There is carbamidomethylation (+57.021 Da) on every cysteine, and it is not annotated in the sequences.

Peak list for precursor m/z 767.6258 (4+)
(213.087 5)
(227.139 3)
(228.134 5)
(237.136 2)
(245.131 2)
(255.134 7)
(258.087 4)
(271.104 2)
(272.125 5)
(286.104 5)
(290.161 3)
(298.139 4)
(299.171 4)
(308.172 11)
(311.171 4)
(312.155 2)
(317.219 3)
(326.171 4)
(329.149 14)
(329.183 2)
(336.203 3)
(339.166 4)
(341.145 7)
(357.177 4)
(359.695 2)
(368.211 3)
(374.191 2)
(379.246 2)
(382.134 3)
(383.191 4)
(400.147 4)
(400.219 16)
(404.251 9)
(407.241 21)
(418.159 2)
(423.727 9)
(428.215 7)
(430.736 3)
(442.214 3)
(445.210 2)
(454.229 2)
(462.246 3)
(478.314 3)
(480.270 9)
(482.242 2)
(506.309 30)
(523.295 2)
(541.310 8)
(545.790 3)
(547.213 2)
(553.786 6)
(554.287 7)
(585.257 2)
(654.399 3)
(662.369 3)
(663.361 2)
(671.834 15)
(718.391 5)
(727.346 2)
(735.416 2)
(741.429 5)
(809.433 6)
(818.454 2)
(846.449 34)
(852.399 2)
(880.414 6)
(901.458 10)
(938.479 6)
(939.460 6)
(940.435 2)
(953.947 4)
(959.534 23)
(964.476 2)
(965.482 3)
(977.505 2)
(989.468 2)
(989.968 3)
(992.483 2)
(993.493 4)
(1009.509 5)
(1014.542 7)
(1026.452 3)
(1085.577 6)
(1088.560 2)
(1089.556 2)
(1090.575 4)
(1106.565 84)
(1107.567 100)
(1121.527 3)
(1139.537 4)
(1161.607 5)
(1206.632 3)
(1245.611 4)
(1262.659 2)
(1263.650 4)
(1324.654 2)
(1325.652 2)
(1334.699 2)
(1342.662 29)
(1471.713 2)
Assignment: AVHVVPDQLMAFGGSSEPCALCSLHSIGK, high, 99%
Modifications: only the fixed ones
Explained intensity: 44%
Protein: Macrophage migration inhibitory factor (MIF, P14174)
Location: 39-67
Measured neutral mass: 3066.474 Da
Annotation: 290.161 b3-H2O; 308.172 b3; 312.155 internal VPD; 317.219 y3; 336.203 internal VHV; 341.145 internal PDQ; 357.177 internal DQL; 359.695 b7^2; 379.246 a4; 404.251 y4; 407.241 b4; 423.727 b8^2; 442.214 internal PCAL; 454.229 internal PDQL; 478.314 a5; 480.270 b9^2; 506.309 b5; 523.295 y5-H2O; 541.310 y5; 545.790 b10^2; 654.399 y6; 671.834 y12^2; 718.391 b7; 727.346 y13-H2O^2; 741.429 y7; 818.454 a8; 846.449 b8; 880.414 y17^2; 901.458 y8; 953.947 y18^2; 959.534 b9; 989.468 y19^2; 989.968 y19^2+i; 1014.542 y9; 1085.577 y10; 1090.575 b10; 1161.607 b11; 1245.611 y11; 1324.654 y12-H2O; 1325.652 y12-H2O+i; 1342.662 y12; 1471.713 y13

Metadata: Sample from Homo sapiens. Peptides were fragmented with HCD.